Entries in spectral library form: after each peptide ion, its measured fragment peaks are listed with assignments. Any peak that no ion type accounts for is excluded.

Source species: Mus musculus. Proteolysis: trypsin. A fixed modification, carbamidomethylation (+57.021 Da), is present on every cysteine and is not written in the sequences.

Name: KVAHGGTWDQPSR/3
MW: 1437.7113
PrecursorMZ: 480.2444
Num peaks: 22
101.07 194 Imm-Q
110.07 528 Imm-H
159.09 548 Imm-W
175.12 443 y1+
180.11 93 y3++
262.15 105 y2+
342.18 95 y3-NH3+
359.20 999 y3+
386.18 120 y6-NH3++
436.27 92 b4+
468.22 85 b9-NH3++
469.25 116 y4-H2O+
470.24 383 y4-NH3+
476.73 99 b9++
487.26 558 y4+
585.26 121 y5-NH3+
602.29 566 y5+
634.32 124 b7-NH3+
651.35 126 b7+
788.37 174 y6+
952.46 88 b9+
1003.45 105 y9+
Confidence in the match: almost certain